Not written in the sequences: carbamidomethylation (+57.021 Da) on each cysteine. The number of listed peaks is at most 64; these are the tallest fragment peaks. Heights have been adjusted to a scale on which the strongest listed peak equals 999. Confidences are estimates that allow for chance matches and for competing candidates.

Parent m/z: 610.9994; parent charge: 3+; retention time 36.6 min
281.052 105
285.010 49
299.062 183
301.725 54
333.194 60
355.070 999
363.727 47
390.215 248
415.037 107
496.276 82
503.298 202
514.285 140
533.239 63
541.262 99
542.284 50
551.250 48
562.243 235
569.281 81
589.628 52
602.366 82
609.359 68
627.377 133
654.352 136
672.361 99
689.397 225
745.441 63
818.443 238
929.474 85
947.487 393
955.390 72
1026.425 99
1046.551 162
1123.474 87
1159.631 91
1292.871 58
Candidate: ASPTTTILVEESVLGWK
Confidence in the match: 99%
Alternative assignments: none found
Mods: none
Elemental formula: C83H135N19O27
Calculated mass: 1829.9775 Da
Precursor error: -0.6 ppm
Matched intensity: 48%
Bonds covered: 9 of 16
Protein: Carbamoyl phosphate synthase large chain (carB, Q1D6Y8)
Species: Myxococcus xanthus
Matched peaks: {"y2": 333.194, "y3": 390.215, "y4": 503.298, "int. PTTTI": 514.285, "b6-H2O": 541.262, "y5": 602.366, "int. PTTTIL": 627.377, "b7-H2O": 654.352, "b7": 672.361, "y6": 689.397, "y7": 818.443, "y8-H2O": 929.474, "y8": 947.487, "y9": 1046.551, "y10": 1159.631}

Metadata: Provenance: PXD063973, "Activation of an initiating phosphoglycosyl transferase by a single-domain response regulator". Species: Myxococcus xanthus DK 1622. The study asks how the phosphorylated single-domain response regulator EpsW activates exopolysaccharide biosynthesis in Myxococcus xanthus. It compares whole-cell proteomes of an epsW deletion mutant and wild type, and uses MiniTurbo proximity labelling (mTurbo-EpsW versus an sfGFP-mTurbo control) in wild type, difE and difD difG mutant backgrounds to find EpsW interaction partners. Conditions of this sample: strain: DK1622 background; material: cells. Digestion of the proteins employed trypsin. Data were collected with HCD fragmentation on Orbitrap Exploris 480.